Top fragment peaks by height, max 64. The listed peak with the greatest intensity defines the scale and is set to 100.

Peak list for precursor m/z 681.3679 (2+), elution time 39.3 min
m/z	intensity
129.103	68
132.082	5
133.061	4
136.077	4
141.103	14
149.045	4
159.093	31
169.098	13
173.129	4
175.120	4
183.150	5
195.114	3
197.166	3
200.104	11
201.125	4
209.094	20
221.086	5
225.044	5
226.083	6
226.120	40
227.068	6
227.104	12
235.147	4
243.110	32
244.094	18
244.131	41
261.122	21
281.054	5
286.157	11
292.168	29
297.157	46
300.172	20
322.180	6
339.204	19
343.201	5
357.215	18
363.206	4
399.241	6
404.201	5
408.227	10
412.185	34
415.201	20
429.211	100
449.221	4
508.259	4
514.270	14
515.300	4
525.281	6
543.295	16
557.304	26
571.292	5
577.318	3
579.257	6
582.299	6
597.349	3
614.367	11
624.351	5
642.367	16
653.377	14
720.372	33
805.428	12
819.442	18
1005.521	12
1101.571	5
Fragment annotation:
  133.061 y1+
  261.122 y2+
  429.211 y4+
  557.304 y5+
  720.372 y6+
  819.442 y7+
  1005.521 y8+
  244.131 b2+
  357.215 b3+
  543.295 b4+
  642.367 b5+
  805.428 b6+
  243.110 y2-H2O+
  244.094 y2-NH3+
  412.185 y4-NH3+
  1101.571 y9-NH3+
  226.120 b2-H2O+
  227.104 b2-NH3+
  339.204 b3-H2O+
  525.281 b4-H2O+
  624.351 b5-H2O+
  515.300 a4+
  614.367 a5+
  141.103 internal PA-CO
  169.098 internal PA
  200.104 internal AQ
  286.157 internal WV
  292.168 internal YK
  297.157 internal PAQ
  300.172 internal LW
  399.241 internal LWV
  415.201 internal DLW
  449.221 internal WVY
  514.270 internal DLWV
  577.318 internal WVYK
  136.077 imm(Y)
  159.093 imm(W)
What it could be:
1) KDLWVYKPAQN (confident)
Monoisotopic mass: 1360.7139 Da | From protein: Kelch repeat and BTB domain-containing protein 7 (KBTBD7, Q8WVZ9) | Location: 403-413 | Organism: Homo sapiens | Neutral mass: 1360.721 Da | Order not fixed by the main ion series: K1-D2, P8-A9

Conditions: The sample was sourced from Homo sapiens. Fragmentation technique: HCD.